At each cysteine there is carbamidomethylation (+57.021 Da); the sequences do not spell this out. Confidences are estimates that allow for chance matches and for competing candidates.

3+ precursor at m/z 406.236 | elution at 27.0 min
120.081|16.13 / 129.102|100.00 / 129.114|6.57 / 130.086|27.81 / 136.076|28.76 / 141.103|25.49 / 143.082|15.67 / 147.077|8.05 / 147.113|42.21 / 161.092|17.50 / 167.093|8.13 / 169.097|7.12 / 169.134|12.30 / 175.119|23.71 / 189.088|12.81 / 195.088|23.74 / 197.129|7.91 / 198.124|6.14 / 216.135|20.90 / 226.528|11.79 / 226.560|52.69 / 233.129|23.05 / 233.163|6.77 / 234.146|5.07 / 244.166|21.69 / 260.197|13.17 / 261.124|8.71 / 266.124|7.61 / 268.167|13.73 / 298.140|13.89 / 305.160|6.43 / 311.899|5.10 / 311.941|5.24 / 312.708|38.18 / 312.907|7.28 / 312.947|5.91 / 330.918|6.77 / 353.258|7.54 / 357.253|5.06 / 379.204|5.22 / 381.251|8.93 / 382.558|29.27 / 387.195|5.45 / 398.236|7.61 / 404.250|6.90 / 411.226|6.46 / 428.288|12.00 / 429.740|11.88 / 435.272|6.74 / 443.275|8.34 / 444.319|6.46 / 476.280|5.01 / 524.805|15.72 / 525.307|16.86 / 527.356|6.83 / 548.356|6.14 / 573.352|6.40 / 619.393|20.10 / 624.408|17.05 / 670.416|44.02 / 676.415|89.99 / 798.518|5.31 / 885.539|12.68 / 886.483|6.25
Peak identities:
147.113,y1
260.197,y2
444.319,y4
670.416,y6
798.518,y7
885.539,y8
443.275,y8++
524.805,y9++
382.558,y10+++
169.097,b2
387.195,b7++
129.102,y1-H2O
130.086,y1-NH3
141.103,a2
298.140,int. PEA
411.226,int. PEAI
136.076,immonium Y
525.307,y9++ M+1
Match: APYSKPEAILK, probability 99%
Elemental formula: C57H93N13O16; Theoretical neutral mass: 1215.6863 Da; Intensity explained: 39%; Bonds covered: 8 of 10; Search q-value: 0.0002; Source protein: Eukaryotic translation initiation factor 3 subunit A (TIF32, S8FHL2); Protein positions: 2-12; Observed mass: 1215.686 Da; Stretches of unproven order: P6-E7, A8-I9
Probable second peptide in the scan: STPVALPK, charge 2, m/z 406.75; its peaks: b2 189.088, y2 244.166, y3 357.253, y4 428.288, y5 527.356, y6 624.408

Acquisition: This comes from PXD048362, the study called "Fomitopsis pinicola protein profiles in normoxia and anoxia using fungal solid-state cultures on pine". The sample originates from Fomitopsis pinicola. Enzyme used for proteolysis: trypsin. The peptides were measured on Orbitrap Exploris 480.